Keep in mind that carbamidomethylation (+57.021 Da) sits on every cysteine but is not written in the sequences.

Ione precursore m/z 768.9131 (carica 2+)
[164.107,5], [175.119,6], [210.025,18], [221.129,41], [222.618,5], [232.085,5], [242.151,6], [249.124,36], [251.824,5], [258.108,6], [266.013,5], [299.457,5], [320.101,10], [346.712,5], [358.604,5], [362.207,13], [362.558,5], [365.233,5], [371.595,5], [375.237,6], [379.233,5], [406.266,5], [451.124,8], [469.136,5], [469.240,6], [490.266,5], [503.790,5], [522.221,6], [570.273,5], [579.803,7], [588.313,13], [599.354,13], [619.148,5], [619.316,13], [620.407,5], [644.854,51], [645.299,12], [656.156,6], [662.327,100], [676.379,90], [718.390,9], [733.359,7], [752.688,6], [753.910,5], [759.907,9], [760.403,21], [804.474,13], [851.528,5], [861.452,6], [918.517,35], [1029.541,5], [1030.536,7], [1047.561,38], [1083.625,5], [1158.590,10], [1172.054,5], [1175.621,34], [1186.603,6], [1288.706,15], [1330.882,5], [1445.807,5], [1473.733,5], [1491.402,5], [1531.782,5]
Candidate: TFIQENKPGFSLR (confident)
Modifications: none; Chemical formula: C70H109N19O20; Monoisotopic mass: 1535.8096 Da; Share of listed intensity explained: 61%; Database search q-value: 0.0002
Peak annotations: y1 at 175.119, a2 at 221.129, IQ internal at 242.151, b2 at 249.124, QE internal at 258.108, b3 at 362.207, y3 at 375.237, ENKP internal at 469.240, b4 at 490.266, y10-NH3(2+) at 579.803, y10(2+) at 588.313, b5 at 619.316, y11(2+) at 644.854, y6 at 676.379, y12(2+) at 718.390, b6 at 733.359, prec-H2O(2+) at 759.907, prec-NH3(2+) at 760.403, y7 at 804.474, b7 at 861.452, y8 at 918.517, y9-H2O at 1029.541, y9-NH3 at 1030.536, y9 at 1047.561, y10-NH3 at 1158.590, y10 at 1175.621, y11 at 1288.706

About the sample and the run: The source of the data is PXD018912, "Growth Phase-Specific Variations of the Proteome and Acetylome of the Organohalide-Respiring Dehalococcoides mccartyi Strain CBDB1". Organism: Dehalococcoides mccartyi CBDB1. Peptides were generated by digestion with trypsin.